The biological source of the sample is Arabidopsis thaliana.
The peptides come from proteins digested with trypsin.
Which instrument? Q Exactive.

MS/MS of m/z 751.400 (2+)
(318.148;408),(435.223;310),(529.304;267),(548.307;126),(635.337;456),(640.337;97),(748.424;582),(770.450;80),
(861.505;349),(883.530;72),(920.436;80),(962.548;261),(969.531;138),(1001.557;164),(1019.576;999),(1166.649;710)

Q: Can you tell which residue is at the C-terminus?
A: Lysine, symbol K.

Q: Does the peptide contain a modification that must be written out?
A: Modifications to report: none.

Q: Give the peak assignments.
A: y5 = 435.223 | y6 = 548.307 | y7 = 635.337 | y8 = 748.424 | y9 = 861.505 | y10 = 962.548 | y11 = 1019.576 | y12 = 1166.649 | y11-18 = 1001.557 | b3-18 = 318.148

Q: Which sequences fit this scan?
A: TSFFGTILSISSGGK
Confidence: 99%

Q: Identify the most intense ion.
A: For m/z 1019.576, the assignment is y11: the last 11 residues (GTILSISSGGK), charge 1+.